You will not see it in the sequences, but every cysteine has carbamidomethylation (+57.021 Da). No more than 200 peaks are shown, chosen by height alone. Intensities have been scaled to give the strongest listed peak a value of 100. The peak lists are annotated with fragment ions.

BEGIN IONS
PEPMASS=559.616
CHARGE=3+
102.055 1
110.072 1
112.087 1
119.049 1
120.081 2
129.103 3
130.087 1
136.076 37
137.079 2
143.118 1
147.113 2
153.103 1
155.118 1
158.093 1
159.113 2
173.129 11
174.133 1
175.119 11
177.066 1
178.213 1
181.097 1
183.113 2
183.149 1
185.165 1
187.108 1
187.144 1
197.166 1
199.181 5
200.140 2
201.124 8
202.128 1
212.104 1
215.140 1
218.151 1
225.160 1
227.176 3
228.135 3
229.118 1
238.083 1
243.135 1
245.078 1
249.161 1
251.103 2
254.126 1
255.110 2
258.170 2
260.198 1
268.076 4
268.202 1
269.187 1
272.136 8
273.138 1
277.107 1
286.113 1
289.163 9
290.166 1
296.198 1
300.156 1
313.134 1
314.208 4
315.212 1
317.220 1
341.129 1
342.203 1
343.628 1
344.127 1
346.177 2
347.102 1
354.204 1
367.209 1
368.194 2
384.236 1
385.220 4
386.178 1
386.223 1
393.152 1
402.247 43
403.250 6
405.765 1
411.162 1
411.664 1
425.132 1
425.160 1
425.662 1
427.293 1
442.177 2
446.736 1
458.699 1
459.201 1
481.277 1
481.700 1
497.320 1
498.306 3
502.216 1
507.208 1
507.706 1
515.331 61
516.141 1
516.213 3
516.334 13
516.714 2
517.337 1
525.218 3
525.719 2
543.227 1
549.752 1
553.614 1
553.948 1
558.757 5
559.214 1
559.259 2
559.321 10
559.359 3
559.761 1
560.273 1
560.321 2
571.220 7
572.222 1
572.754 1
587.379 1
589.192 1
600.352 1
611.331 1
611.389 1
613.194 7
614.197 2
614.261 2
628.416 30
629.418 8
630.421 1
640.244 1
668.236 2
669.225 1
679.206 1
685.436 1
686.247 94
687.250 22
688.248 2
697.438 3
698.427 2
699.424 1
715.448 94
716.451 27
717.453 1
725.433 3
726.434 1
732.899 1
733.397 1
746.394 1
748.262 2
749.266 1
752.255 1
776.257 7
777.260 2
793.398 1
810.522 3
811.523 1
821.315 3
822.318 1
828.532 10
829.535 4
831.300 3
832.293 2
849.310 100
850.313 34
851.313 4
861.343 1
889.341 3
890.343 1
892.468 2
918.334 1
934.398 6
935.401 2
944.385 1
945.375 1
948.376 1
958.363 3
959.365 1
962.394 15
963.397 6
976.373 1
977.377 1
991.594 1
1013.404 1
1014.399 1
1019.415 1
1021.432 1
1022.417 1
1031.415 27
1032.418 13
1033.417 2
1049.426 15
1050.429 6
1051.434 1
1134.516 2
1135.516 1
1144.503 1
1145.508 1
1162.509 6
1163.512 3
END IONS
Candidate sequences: unidentified
Neutral mass: 1675.826 Da

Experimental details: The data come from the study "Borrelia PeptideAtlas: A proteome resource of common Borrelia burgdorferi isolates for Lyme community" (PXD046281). The sample was obtained from Borreliella burgdorferi. Sample conditions: run type: fraction series; strain: B31-5A4; extract: total proteome, high pH reversed-phase fractionation; fraction: fraction 10.